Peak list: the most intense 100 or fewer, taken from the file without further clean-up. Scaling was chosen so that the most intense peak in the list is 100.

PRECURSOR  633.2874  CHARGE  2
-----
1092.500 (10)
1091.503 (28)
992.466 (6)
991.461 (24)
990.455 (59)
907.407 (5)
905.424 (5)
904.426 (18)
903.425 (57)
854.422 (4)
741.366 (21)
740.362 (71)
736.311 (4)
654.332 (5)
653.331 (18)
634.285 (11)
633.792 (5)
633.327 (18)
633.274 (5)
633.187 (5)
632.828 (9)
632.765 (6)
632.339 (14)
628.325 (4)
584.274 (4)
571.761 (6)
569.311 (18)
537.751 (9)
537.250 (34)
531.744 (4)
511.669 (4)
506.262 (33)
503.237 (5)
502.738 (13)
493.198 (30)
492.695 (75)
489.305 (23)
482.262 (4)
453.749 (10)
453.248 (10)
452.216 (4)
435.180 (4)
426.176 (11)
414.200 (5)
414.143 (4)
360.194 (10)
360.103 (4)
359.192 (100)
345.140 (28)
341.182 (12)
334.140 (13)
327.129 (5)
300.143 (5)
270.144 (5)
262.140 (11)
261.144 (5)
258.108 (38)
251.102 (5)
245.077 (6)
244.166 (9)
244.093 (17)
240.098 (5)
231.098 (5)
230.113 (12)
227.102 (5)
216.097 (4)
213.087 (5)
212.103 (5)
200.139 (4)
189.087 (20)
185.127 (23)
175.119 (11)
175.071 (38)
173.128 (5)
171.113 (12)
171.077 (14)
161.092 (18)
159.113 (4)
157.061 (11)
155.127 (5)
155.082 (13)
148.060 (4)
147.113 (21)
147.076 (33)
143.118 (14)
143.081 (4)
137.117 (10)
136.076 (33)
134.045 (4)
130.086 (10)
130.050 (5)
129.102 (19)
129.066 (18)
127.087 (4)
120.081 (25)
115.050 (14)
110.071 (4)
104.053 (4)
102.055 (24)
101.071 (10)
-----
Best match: SSTSYSFFPDK
Confidence in the match: near certain
PTMs: none | Elemental formula: C58H80N12O20 | Theoretical neutral mass: 1264.5612 Da | Cleavages seen: 9 of 10 | Protein's organism: Homo sapiens | Order taken from the database: none
Identified fragments: {"147.113": "y_1", "262.140": "y_2", "359.192": "y_3", "506.262": "y_4", "653.331": "y_5", "740.362": "y_6", "903.425": "y_7", "452.216": "y_7^2", "990.455": "y_8", "1091.503": "y_9", "175.071": "b_2", "129.102": "y_1-H2O", "130.086": "y_1-NH3", "341.182": "y_3-H2O", "537.250": "y_9-H2O^2", "157.061": "b_2-H2O", "258.108": "b_3-H2O", "345.140": "b_4-H2O", "147.076": "a_2", "161.092": "int(ST-CO)", "171.077": "int(ST-H2O)", "189.087": "int(ST)", "213.087": "int(PD)", "251.102": "int(SY)", "120.081": "imm. F", "136.076": "imm. Y", "360.194": "y_3 13C", "537.751": "y_9-H2O^2 13C", "654.332": "y_5 13C", "741.366": "y_6 13C", "904.426": "y_7 13C", "905.424": "y_7 13C2", "991.461": "y_8 13C", "992.466": "y_8 13C2", "1092.500": "y_9 13C"}

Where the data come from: The material is from Homo sapiens. The sample: material: cells; strain: 143B.TK- and its rho0 derivative (mixed); method: SILAC labelling, Q Exactive; silac mix: rho0 cells versus parental 143B.TK- cells. The spectra were recorded with HCD fragmentation.